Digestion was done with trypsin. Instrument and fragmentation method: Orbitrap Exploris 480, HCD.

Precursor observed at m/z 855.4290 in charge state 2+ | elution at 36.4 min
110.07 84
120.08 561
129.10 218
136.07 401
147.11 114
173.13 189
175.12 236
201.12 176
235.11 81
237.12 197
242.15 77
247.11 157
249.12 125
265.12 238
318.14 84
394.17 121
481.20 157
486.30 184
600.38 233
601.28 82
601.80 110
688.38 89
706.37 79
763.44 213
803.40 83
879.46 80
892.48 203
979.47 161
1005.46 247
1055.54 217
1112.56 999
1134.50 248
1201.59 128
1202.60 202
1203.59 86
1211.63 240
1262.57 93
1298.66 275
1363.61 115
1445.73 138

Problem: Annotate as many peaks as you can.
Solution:
ion	m/z
imm(F)	120.08
imm(Y)	136.07
internal LS-CO	173.13
y1	175.12
internal LS	201.12
internal FS	235.11
a2	237.12
b2-H2O	247.11
internal TF	249.12
b2	265.12
b3-H2O	394.17
b4-H2O	481.20
y4-NH3	486.30
y5	600.38
y6	763.44
y7	892.48
y8	1055.54
y9	1112.56
y10	1211.63
y11	1298.66
y12	1445.73

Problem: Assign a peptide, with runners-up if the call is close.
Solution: {"YTFSVGYEYPLSKR": "99%"}

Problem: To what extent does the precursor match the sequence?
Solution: Computed m/z 855.4303, giving -1.5 ppm error.

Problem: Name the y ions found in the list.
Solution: y1, y5, y6, y7, y8, y9, y10, y11 and y12.